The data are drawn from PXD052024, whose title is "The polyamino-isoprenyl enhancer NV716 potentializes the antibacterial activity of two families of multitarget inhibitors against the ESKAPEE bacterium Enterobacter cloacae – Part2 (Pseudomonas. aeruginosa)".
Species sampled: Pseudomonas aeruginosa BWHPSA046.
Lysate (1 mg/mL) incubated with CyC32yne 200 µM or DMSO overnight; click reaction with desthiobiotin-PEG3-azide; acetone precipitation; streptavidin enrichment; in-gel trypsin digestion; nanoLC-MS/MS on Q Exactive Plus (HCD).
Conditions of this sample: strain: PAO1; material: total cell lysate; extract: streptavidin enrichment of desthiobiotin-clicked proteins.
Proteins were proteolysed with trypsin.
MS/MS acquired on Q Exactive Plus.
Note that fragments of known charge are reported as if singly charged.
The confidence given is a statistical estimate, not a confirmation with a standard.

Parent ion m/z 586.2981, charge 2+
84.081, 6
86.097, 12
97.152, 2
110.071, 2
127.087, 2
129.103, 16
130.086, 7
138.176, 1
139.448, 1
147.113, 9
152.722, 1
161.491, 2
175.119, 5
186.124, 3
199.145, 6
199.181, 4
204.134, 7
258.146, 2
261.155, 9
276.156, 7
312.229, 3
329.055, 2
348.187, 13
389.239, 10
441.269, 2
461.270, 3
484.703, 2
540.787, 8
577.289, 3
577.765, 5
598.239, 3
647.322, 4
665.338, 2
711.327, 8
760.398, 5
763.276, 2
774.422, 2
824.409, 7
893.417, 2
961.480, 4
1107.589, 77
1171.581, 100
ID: M[+15.9949]GH[+57.0215]AGAIISGGK
Confidence: 55%
Also possible: [+57.0215]-M[+15.9949]GHAGAIISGGK [15%]
The peaks do not settle the modification site.
Precursor neutral mass: 1170.582 Da
Identified fragments for the first candidate: 147.113: y1 +K, 204.134: y2 +G, 261.155: y3 +G, 348.187: y4 +S, 461.270: y5 +I, 598.239: b6, 711.327: b7 +I, 824.409: b8 +I, 129.103: y1-H2O, 130.086: y1-NH3, 186.124: y2-H2O, 647.322: b7-CH4SO, 961.480: b11-CH4SO, 577.289: prec-H2O^2+, 1171.581: prec, 258.146: internal-ISG, 84.081: imm. K-NH3, 86.097: imm. L/I, 110.071: imm. H